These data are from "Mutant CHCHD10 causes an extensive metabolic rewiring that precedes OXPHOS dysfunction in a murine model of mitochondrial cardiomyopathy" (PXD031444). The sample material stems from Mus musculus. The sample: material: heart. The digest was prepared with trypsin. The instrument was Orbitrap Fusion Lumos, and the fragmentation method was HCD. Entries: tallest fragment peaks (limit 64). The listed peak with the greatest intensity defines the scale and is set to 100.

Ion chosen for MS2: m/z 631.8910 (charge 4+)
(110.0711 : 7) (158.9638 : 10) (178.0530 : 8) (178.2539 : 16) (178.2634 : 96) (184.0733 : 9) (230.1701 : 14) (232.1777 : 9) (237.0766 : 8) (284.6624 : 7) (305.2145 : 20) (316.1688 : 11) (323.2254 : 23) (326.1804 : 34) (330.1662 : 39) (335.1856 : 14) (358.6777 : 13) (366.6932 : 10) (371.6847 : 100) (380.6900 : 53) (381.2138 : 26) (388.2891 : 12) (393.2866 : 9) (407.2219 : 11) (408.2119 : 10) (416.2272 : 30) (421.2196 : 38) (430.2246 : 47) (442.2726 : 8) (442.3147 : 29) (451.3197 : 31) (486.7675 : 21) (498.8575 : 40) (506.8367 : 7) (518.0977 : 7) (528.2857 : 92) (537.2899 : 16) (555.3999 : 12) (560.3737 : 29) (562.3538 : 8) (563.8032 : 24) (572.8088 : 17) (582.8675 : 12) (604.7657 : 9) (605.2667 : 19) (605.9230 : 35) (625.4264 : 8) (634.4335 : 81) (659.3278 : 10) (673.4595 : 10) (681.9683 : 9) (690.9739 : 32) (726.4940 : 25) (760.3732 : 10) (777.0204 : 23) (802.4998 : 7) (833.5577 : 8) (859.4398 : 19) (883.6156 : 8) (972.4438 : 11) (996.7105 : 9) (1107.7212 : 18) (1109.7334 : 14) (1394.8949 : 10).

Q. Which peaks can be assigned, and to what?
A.
110.0711	immonium H
305.2145	intact tag
330.1662	b(3)(2+)
371.6847	b(4)-H2O(2+)
380.6900	b(4)(2+)
421.2196	b(5)-H2O(2+)
430.2246	b(5)(2+)
442.2726	b(1)
442.3147	y(2)(2+)
451.3197	y(1)
486.7675	b(6)(2+)
498.8575	y(3)(2+)
528.2857	b(7)-H2O(2+)
537.2899	b(7)(2+)
555.3999	y(4)(2+)
563.8032	b(8)-H2O(2+)
572.8088	b(8)(2+)
605.9230	y(5)(2+)
625.4264	y(6)-H2O(2+)
634.4335	y(6)(2+)
659.3278	b(3)
681.9683	y(7)-H2O(2+)
690.9739	y(7)(2+)
726.4940	y(8)(2+)
760.3732	b(4)
777.0204	y(9)(2+)
833.5577	y(10)(2+)
859.4398	b(5)
883.6156	y(2)
996.7105	y(3)

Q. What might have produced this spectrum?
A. {"[TMTpro]-HGC[Carbamidomethyl]TVLTALGTILK[TMTpro]K[TMTpro]": "very strong"}

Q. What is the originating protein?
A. Myoglobin (Mb, P04247), residues 65 to 79.

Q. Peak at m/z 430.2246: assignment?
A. At m/z 430.2246: b(5)(2+), corresponding to the first 5 residues (HGCTV), charge 2+.

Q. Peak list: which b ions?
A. b1, b3, b4, b5, b6, b7 and b8.